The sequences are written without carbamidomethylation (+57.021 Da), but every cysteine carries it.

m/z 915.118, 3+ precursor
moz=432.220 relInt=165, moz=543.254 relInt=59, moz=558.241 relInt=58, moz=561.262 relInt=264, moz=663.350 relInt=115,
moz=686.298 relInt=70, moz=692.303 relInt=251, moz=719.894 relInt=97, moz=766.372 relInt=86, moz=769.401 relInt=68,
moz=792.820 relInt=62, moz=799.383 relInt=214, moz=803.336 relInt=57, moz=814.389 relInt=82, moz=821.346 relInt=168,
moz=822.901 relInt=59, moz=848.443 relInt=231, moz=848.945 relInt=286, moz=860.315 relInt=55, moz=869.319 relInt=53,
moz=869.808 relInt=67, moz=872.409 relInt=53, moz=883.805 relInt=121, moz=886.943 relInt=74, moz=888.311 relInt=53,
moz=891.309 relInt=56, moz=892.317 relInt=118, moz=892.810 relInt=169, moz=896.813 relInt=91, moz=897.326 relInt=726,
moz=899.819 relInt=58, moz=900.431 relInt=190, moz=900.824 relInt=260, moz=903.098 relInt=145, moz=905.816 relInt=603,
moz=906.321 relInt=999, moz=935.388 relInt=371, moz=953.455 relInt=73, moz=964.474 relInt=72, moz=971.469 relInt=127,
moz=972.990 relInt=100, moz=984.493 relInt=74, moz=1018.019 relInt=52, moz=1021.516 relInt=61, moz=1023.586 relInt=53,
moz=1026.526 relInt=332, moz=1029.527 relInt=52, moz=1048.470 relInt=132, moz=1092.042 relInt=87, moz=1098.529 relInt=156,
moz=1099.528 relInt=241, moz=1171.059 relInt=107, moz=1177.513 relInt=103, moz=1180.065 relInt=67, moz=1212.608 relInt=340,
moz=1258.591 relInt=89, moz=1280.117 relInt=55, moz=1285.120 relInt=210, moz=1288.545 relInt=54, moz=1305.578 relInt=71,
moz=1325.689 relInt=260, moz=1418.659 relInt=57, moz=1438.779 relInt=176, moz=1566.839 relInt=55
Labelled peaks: 432.220 y3 +QER, 561.262 y4 +E, 692.303 y5 +M, 821.346 y6 +E, 935.388 y7 +N, 1048.470 y8 +L, 1177.513 y9 +E, 1305.578 y10 +Q, 1418.659 y11 +L, 766.372 y12(2+) +L, 886.943 y14(2+) +QI, 972.990 y16(2+) +TA, 1029.527 y17(2+) +L, 1280.117 y21(2+), 558.241 b5, 686.298 b6 +Q, 799.383 b7 +L, 900.431 b8 +T, 971.469 b9 +A, 1099.528 b10 +Q, 1212.608 b11 +I, 1325.689 b12 +L, 1438.779 b13 +L, 1566.839 b14 +Q, 543.254 y4-H2O, 803.336 y6-H2O, 1288.545 y10-NH3, 964.474 y16-NH3(2+), 953.455 b9-H2O
What it could be:
1. AIDEEQLTAQILLQELNEMEQER, near certain, 99%
Modified residues: none
Intensity explained: 40%
Bond coverage: 17 of 22
Observed mass: 2742.332 Da
Order not fixed by the main ion series: A1-I2, D3-E5, Q21-R23

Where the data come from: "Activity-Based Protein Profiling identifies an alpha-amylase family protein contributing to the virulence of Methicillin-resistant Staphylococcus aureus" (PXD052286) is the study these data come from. The sample was sourced from Staphylococcus aureus. The sample: strain: USA300 JE2; material: cells; medium: tryptic soy agar with 100 mM MgCl2; time: 24 h growth; extract: streptavidin enrichment of probe-labelled proteins. The digesting enzyme was trypsin. MS instrument: LTQ Orbitrap | fragmentation: CID.